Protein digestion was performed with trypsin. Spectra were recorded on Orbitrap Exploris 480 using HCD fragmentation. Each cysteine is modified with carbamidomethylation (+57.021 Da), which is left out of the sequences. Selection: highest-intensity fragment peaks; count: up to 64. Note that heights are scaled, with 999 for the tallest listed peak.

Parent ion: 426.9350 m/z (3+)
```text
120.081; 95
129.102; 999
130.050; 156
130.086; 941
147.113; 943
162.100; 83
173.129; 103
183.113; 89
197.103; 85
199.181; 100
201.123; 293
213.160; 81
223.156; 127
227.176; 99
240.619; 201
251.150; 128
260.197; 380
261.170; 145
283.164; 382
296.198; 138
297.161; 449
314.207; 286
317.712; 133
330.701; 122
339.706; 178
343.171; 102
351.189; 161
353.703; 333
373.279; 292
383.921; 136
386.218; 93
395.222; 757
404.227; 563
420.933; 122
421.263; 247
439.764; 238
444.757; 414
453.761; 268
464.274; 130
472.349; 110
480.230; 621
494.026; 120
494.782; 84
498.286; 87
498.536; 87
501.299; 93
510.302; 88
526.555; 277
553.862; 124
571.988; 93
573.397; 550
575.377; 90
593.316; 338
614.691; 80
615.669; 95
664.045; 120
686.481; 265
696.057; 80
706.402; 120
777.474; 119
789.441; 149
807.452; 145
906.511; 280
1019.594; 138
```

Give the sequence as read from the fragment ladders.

The precursor at m/z 426.9350, charge 3+, has a neutral mass of 1277.783 Da.

y ladder (C-terminus first), start = water + proton (19.018):
y1 147.113: +128.095 = K
y2 260.197: +113.084 = L/I
y3 373.279: +113.082 = L/I
y4 472.349: +99.070 = V
y5 573.397: +101.048 = T
y6 686.481: +113.084 = L/I
Last y ion to MH+: 592.31 = residues left unassigned

b fragments, read from the N-terminus, starting with one proton (1.007):
b? 343.171: +342.164 = possibly R + W
b? 480.230: +137.059 = H
b? 593.316: +113.086 = L/I
b? 706.402: +113.086 = L/I
b? 807.452: +101.050 = T
b? 906.511: +99.059 = V
b? 1019.594: +113.083 = L/I
(MH+ - H2O) less the final b ion: 241.19 = possibly K + L/I

The steps fix <gap 342.164>HLLTVLLK, where a mass stands for residues that they leave open. L = Leu or Ile.

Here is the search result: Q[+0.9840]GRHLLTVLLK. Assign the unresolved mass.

The gap of 342.164 is Q[+0.9840]GR, calculated 342.165.
The peptide's calculated mass is 1277.782 Da.

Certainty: 0.99
Assigned peaks:
129.102,y1-H2O
147.113,y1
130.086,y1-NH3
395.222,b7-H2O++
480.230,b4
404.227,b7++
573.397,y5
297.161,b5++
444.757,b8-H2O++
260.197,y2
593.316,b5
353.703,b6++
201.123,int TV
373.279,y3
314.207,int LTV
906.511,b8
453.761,b8++
686.481,y6
421.263,p-NH3+++
240.619,b4++
351.189,int GRH
789.441,b7-H2O
807.452,b7
1019.594,b9
296.198,int LTV-H2O
383.921,y10+++
464.274,int GRHL
251.150,int HL
223.156,int HL-CO
420.933,p-H2O+++
706.402,b6
472.349,y4
173.129,int TV-CO
343.171,b3
199.181,int LL-CO
227.176,int LL
501.299,b9-H2O++
575.377,y10++
183.113,int TV-H2O
510.302,b9++
213.160,int VL